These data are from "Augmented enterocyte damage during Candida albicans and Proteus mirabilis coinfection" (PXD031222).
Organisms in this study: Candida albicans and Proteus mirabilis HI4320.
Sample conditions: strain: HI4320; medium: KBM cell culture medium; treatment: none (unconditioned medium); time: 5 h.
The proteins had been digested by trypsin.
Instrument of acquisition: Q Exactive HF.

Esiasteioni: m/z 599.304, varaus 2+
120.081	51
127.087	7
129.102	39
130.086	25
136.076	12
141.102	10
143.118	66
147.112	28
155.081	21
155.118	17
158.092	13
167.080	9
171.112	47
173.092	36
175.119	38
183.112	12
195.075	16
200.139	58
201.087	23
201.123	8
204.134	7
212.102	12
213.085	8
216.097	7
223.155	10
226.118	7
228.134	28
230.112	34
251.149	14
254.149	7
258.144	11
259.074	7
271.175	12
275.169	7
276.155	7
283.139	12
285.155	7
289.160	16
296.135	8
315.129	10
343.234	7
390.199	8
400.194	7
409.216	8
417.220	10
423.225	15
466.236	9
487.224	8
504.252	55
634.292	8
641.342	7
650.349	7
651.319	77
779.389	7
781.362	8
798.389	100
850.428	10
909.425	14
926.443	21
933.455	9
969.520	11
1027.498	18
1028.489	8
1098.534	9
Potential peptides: {"VATQFFSQGGR": "almost certain"}
PTMs: none; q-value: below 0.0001; Protein's organism: Proteus mirabilis; Precursor neutral mass: 1196.593 Da
Peak annotations: y7 798.389, y6 651.319, a2 143.118, y5 504.252, immonium F 120.081, b2 171.112, y1 175.119, int. AT 173.092, int. TQ 230.112, int. AT-18 155.081, y8 926.443, y9 1027.498, y3 289.160, y8-17 909.425, y1-17 158.092, int. TQ-18 212.102, y4 417.220, y10 1098.534, y5-17 487.224, y7-17 781.362, y6-17 634.292, y4-17 400.194, b3-18 254.149, int. SQ 216.097
Likely interfering peptide: AEM[+15.9949]AENLFEK/2 at m/z 599.28, with y1 147.112, b2 201.087, y2 276.155, y3 423.225, y5 650.349, y6 779.389, y7 850.428